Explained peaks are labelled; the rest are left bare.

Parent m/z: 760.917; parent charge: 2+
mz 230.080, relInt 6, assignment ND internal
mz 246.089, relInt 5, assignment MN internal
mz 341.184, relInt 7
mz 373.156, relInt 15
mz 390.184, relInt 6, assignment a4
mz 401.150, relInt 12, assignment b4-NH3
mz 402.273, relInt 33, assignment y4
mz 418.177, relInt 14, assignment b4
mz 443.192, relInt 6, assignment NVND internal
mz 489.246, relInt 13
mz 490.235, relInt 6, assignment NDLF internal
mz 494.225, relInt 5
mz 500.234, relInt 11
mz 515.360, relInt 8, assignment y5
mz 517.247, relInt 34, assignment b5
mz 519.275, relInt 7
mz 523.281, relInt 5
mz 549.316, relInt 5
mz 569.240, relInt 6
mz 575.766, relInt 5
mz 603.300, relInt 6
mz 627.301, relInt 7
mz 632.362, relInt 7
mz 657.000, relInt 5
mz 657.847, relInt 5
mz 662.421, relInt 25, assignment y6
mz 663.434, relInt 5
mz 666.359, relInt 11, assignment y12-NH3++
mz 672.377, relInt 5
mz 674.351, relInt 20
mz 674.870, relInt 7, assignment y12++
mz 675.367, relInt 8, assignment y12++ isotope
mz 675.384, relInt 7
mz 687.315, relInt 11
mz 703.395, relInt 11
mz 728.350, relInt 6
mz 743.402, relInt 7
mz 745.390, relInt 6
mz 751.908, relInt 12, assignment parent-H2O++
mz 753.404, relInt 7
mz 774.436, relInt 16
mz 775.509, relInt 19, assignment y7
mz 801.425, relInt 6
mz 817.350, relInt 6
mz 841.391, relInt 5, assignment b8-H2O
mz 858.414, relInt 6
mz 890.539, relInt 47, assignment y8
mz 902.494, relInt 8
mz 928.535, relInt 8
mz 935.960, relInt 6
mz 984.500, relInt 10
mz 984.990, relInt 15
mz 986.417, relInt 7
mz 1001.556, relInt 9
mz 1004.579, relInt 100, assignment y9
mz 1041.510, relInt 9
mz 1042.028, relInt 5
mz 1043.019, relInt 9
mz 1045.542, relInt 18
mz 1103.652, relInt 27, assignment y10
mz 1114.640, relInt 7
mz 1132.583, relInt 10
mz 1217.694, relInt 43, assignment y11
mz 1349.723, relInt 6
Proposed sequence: TAMNVNDLFLAIAK 0.99
Mods: none
Chemical formula: C68H113N17O20S
Calculated mass: 1519.8069 Da
Intensity explained: 55%
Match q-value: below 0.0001
From protein: Ras-related protein Rab-5B (RAB5B, P61020)
Position in protein: 166-179
Measured neutral mass: 1519.819 Da
Residues the ladder does not order: T1-A2, A11-K14

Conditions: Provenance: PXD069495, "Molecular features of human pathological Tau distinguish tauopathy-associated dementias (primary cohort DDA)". Organism(s): Homo sapiens. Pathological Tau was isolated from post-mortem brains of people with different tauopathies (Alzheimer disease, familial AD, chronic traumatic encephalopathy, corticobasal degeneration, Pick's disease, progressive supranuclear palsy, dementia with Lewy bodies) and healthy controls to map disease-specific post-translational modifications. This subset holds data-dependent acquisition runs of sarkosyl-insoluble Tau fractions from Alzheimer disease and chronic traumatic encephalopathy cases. Experimental condition: material: cerebral cortex; clinical group: Alzheimer disease; extract: sarkosyl-insoluble fraction. The proteins underwent trypsin digestion. Data were collected on timsTOF Pro.